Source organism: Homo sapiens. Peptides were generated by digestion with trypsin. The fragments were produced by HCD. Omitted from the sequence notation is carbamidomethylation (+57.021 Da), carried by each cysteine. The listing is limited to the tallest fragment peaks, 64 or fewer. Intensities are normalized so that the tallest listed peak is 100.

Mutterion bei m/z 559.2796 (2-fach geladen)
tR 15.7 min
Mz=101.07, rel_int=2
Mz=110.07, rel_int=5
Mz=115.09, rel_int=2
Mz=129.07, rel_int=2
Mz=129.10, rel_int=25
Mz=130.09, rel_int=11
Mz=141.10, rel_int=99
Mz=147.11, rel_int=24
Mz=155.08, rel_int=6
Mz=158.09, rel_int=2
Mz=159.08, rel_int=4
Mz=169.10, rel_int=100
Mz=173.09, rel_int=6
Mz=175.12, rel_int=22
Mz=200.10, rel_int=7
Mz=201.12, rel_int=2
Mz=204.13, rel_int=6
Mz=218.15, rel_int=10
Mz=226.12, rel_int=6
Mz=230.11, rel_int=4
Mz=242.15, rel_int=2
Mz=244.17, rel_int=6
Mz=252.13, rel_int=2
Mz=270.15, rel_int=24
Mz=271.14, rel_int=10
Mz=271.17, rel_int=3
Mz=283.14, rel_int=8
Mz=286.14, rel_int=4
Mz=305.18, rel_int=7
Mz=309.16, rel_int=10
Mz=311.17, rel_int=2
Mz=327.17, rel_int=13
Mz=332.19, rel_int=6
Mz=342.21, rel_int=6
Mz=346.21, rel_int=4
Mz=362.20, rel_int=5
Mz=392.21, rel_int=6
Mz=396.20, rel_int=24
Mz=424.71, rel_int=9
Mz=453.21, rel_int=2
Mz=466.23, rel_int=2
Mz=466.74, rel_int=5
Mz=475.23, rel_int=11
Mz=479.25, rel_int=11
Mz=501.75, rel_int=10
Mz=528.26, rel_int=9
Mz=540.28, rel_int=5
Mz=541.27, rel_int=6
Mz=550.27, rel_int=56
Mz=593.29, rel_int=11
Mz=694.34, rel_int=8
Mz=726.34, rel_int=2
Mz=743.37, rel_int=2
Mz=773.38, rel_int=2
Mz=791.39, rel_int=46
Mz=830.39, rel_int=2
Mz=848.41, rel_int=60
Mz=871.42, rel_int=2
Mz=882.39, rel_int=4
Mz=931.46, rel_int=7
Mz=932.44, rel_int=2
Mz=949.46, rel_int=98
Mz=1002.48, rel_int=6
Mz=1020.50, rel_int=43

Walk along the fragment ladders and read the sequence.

Precursor m/z 559.2796, charge 2+, neutral mass 1116.545 Da.

y ladder (C-terminus first), start = water + proton (19.018):
y1 147.11: +128.09 = K
y2 218.15: +71.04 = A
y3 305.18: +87.03 = S
y4 392.21: +87.03 = S
y5 479.25: +87.04 = S
y6 593.29: +114.04 = N
y7 694.34: +101.05 = T
y8 791.39: +97.05 = P
y9 848.41: +57.02 = G
y10 949.46: +101.05 = T
y11 1020.50: +71.04 = A
The last y ion falls 97.05 short of MH+, which corresponds to P

Start at 1.007 (a proton) and follow the b series from the N-terminus:
b2 169.10: +168.09 = a gap that may be A + P (this step gives no order)
b3 270.15: +101.05 = T
b4 327.17: +57.02 = G
b ion 726.34: +399.17 = a gap that this step does not resolve

Record: peptide PATGPTNSSSAK, matched; mass 1116.541 Da, calculated.

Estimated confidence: 99%
Interpreted peaks:
y1-H2O: 129.10
y1-NH3: 130.09
a2: 141.10
y1: 147.11
GP internal: 155.08
TG internal: 159.08
b2: 169.10
AT internal: 173.09
y2-NH3: 201.12
y2: 218.15
ATG internal: 230.11
a3: 242.15
b3-H2O: 252.13
b3: 270.15
y3: 305.18
b4-H2O: 309.16
b4: 327.17
y4: 392.21
y8++: 396.20
y9++: 424.71
y10-H2O++: 466.23
y10++: 475.23
y5: 479.25
y11-H2O++: 501.75
p-H2O++: 550.27
y6: 593.29
y7: 694.34
b8: 726.34
y8-H2O: 773.38
y8: 791.39
y9-H2O: 830.39
y9: 848.41
b10-H2O: 882.39
y10-H2O: 931.46
y10-NH3: 932.44
y10: 949.46
y11-H2O: 1002.48
y11: 1020.50